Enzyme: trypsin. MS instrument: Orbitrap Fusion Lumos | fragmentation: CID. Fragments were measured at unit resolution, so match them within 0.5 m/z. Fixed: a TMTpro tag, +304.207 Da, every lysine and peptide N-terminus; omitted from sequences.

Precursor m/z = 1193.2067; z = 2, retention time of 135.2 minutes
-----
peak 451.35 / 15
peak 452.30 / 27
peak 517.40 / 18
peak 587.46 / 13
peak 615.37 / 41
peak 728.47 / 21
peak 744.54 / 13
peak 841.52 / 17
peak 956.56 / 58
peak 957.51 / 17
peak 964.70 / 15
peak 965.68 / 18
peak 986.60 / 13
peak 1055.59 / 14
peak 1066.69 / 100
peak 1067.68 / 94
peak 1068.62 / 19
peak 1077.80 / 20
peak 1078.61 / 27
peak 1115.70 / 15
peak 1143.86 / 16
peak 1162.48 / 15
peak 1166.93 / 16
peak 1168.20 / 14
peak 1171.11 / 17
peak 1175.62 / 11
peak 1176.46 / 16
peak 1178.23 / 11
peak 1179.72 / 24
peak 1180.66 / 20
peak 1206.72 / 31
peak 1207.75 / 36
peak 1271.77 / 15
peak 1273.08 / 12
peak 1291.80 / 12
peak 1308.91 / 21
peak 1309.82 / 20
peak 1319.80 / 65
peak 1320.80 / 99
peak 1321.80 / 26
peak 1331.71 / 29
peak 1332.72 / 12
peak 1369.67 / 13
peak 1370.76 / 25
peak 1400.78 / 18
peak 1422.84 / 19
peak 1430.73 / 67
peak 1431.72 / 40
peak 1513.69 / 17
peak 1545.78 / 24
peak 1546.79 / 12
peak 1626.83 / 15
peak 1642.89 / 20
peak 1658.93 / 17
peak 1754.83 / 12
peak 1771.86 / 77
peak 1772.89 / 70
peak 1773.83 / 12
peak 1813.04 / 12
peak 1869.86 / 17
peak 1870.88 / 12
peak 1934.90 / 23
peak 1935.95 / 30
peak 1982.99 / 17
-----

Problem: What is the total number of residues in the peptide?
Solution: 16 residues.

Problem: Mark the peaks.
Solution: 451.35 [y1 +K]; 728.47 [y3 +NY]; 841.52 [y4 +I]; 1066.69 [y6 +PQ]; 1179.72 [y7 +L]; 1308.91 [y8 +E]; 744.54 [b5]; 964.70 [b7 +GY]; 1077.80 [b8 +L]; 1206.72 [b9 +E]; 1319.80 [b10 +L]; 1771.86 [b14]; 1291.80 [y8-NH3 or a10]; 1180.66 [y7+i]; 1309.82 [y8+i]; 1772.89 [b14+i]

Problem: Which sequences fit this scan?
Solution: {"VGLGLGYLELPQINYK": "99%"}

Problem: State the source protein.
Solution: Protein flightless-1 homolog (FLII, Q13045), residues 731 to 746.

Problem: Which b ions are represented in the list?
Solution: b5, b7, b8, b9, b10 and b14.

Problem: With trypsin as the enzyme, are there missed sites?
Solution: Missed cleavages: none.